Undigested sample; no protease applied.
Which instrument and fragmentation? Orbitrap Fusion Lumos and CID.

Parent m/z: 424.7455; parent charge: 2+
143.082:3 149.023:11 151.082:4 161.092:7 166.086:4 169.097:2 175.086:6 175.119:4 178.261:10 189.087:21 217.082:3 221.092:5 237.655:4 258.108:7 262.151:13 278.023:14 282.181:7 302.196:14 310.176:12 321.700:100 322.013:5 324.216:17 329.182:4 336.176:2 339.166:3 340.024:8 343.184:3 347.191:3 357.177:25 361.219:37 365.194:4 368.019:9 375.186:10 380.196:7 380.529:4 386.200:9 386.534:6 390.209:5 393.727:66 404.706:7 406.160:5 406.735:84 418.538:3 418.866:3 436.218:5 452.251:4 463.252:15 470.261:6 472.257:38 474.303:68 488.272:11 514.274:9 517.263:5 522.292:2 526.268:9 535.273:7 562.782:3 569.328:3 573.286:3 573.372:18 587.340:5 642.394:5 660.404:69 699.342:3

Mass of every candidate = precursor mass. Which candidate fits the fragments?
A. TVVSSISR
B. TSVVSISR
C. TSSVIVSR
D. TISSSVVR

Answer: C
Matched b and y ions: 3 for A, 5 for B, 11 for C and 1 for D.

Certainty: high, 99%
Annotated peaks:
161.092: a2
175.119: y1
189.087: b2
237.655: y4^2+
258.108: b3-18
262.151: y2
321.700: y6-18^2+
347.191: a4
357.177: b4-18
361.219: y3
375.186: b4
470.261: b5-18
474.303: y4
488.272: b5
569.328: b6-18
573.372: y5
587.340: b6
642.394: y6-18
660.404: y6